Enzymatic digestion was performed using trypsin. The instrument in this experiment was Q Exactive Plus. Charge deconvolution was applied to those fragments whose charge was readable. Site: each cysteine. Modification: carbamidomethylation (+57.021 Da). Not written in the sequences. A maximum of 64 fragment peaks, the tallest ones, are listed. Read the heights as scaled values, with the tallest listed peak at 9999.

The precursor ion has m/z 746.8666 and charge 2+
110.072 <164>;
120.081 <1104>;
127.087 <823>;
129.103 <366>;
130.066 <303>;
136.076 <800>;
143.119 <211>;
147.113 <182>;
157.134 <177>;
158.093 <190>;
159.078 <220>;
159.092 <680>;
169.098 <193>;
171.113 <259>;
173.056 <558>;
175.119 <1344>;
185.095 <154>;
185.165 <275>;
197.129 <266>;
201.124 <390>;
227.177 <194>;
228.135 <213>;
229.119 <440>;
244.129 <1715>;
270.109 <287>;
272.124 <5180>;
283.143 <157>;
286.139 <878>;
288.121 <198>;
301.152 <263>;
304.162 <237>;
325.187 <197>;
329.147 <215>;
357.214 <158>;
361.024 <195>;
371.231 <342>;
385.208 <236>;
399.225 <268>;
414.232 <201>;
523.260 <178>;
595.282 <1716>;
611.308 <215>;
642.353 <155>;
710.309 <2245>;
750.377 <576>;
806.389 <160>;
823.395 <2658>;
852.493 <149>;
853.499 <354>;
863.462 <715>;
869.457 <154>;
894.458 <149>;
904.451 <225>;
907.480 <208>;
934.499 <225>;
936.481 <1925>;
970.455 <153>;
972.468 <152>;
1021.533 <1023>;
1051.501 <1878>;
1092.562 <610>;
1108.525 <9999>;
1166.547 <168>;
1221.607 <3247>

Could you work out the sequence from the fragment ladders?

Charge 2+ and m/z 746.8666 put the neutral mass of the precursor at 1491.719 Da.

From a start of water plus a proton (19.018), the y ions read from the C-terminal end:
y1 175.119: +156.101 = R
y2 304.162: +129.043 = E
y4 595.282: +291.120 = maybe Q + Y; order not shown
y5 710.309: +115.027 = D
y6 823.395: +113.086 = L/I
y7 936.481: +113.086 = L/I
y8 1051.501: +115.020 = D
y9 1108.525: +57.024 = G
y10 1221.607: +113.082 = L/I
Whole peptide (MH+) minus the last y ion: 271.12 = maybe D + R; order not shown

From the N-terminus, the b series, with one proton (1.007) as its origin:
b2 173.056: +172.049 = maybe D + G; order not shown
b3 272.124: +99.068 = V
b4 385.208: +113.084 = L/I

Partial sequence: [172.049 Da]VLGDLLD[291.120 Da]ER. Mass does not tell L from I, so L stands for either.

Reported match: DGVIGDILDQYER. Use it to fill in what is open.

The gap of 172.049 is DG, calculated 172.048.
The gap of 291.120 is QY, calculated 291.122.
Peptide mass: 1491.721 Da (calculated).

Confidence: 0.99
Labelled peaks: 175.119 y(1), 304.162 y(2), 595.282 y(4), 710.309 y(5), 823.395 y(6), 936.481 y(7), 1051.501 y(8), 1108.525 y(9), 1221.607 y(10), 611.308 y(10)^2+, 173.056 b(2), 272.124 b(3), 385.208 b(4), 158.093 y(1)-NH3, 244.129 a(3), 357.214 a(4), 143.119 int. IG-CO, 171.113 int. IG, 201.124 int. DI-CO, 227.177 int. IL, 229.119 int. DI, 286.139 int. IGD, 399.225 int. IGDI, 136.076 immonium Y